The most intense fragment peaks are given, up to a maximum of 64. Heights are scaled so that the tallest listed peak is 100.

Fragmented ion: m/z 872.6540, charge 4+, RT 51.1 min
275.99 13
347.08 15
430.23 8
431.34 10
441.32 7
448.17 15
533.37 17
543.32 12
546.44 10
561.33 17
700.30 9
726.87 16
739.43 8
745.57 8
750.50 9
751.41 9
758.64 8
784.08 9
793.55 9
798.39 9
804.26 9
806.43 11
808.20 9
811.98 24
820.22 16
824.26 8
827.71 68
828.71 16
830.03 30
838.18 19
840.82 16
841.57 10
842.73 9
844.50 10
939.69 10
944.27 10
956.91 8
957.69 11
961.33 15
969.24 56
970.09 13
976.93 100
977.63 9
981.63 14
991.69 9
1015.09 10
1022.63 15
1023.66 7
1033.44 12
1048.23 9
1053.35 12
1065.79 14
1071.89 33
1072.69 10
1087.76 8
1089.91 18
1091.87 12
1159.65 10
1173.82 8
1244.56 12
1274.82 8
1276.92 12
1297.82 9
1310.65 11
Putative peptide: TC(+71.04)GDIPDLDHGDIKPSVPPYHHGDSVELSC(+57.02)R (weak, 40%); or something unlisted (weak, 60%)
Neutral mass: 3486.587 Da
Annotated peaks: {"y26^3+": 976.93, "y14^2+": 827.71, "y17^2+": 969.24, "y29^3+": 1071.89, "y22^3+": 830.03, "y19^2+": 1089.91, "b5": 561.33, "y19^3+": 726.87, "y9": 1022.63, "b4": 448.17, "b2": 275.99, "b5-H2O": 543.32, "y18^2+": 1033.44, "y22^2+": 1244.56, "b18-H2O^2+": 957.69, "b12": 1310.65, "b19^2+": 1015.09, "y25^3+": 944.27, "y10": 1159.65, "b4-H2O": 430.23, "b20-H2O^2+": 1087.76, "y9 M+1": 1023.66}

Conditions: The sample originates from Ovis aries. The study examines how chronic oral bisphenol S exposure (0 or 50 µg/kg/day) affects the granulosa cell proteome of ewes on restricted or well-fed diets, in a 2x2 design with 4 pooled biological replicates per group. Sample conditions: strain: Ile-de-France; material: granulosa cells from preovulatory follicles; fraction: gel band 1. Protease: trypsin. The instrument used was LTQ Orbitrap Velos. Fragment tolerance: 0.5 m/z.